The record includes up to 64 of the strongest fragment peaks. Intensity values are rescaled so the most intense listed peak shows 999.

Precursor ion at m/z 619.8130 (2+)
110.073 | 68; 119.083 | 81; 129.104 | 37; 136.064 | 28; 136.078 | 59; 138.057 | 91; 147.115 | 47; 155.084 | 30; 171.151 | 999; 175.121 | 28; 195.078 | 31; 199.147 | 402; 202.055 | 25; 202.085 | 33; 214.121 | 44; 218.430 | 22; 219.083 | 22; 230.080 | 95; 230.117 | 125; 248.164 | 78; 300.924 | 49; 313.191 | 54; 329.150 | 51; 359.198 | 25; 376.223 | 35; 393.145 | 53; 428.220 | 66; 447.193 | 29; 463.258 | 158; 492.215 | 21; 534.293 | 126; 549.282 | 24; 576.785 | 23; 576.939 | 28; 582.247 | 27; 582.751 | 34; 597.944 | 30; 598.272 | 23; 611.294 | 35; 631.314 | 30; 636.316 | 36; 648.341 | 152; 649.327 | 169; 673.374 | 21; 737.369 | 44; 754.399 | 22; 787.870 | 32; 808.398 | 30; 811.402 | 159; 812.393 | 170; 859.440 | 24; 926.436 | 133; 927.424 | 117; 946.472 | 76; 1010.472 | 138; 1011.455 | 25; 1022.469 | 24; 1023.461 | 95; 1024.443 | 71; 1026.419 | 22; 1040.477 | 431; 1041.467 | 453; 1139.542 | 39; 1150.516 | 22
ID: VVNDYNASQTK - confident, 99%
Modifications: none
Molecular formula: C52H83N15O20
Monoisotopic mass: 1237.5939 Da
Explained intensity: 62%
Cleavages seen: 10 of 10
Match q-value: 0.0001
Matched peaks: 129.104 is y1-H2O, 136.078 is imm(Y), 147.115 is y1, 171.151 is a2, 199.147 is b2, 202.085 is ND-CO internal, 214.121 is VN internal, 230.080 is ND internal, 230.117 is QT internal, 248.164 is y2, 313.191 is b3, 329.150 is VND internal, 359.198 is y3-NH3, 376.223 is y3, 393.145 is NDY internal, 428.220 is b4, 463.258 is y4, 492.215 is VNDY internal, 534.293 is y5, 611.294 is precursor-NH3++, 631.314 is y6-NH3, 648.341 is y6, 811.402 is y7, 926.436 is y8, 1022.469 is y9-H2O, 1023.461 is y9-NH3, 1040.477 is y9, 1139.542 is y10

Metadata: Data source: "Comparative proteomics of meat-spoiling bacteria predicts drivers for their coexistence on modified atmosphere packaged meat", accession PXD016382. The peptides result from digestion with trypsin. Fragmentation was carried out by HCD, with Q Exactive HF-X as the instrument.